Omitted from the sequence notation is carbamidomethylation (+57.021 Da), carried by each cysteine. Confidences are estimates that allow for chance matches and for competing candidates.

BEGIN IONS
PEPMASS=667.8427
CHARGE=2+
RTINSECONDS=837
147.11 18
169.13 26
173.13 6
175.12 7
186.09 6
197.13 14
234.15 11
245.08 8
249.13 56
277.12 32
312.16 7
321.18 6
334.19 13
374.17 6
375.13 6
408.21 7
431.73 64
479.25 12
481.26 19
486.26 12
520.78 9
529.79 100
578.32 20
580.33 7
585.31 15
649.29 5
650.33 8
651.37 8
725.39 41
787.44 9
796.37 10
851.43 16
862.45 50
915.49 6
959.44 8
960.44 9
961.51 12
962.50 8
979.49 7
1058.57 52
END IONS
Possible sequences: {"FEPVHFVASSSK": "high"}
Elemental formula: C62H91N15O18
Calculated mass: 1333.6667 Da
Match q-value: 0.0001
Measured neutral mass: 1333.671 Da
Order not shown by the fragments: F1-E2
Interpreted peaks:
147.11 → y1
169.13 → PV-CO internal
197.13 → PV internal
234.15 → y2
249.13 → a2
277.12 → b2
321.18 → y3
334.19 → PVH internal
374.17 → b3
408.21 → y4
431.73 → y8 2+
479.25 → y5
481.26 → y9 2+
520.78 → y10-H2O 2+
529.79 → y10 2+
578.32 → y6
580.33 → PVHFV internal
585.31 → y11-H2O 2+
725.39 → y7
862.45 → y8
961.51 → y9
1058.57 → y10

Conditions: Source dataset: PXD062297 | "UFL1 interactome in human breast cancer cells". Biological source: Homo sapiens. The sample: strain: MDA-MB-231; material: cells; genotype: stable expression of Flag-UFL1; treatment: MG132; anti-Flag pull-down of Flag-UFL1; time: 6 h MG132; extract: anti-Flag immunoprecipitate, in-gel tryptic digest. Protease used: trypsin. Instrument: Q Exactive; fragmentation: HCD.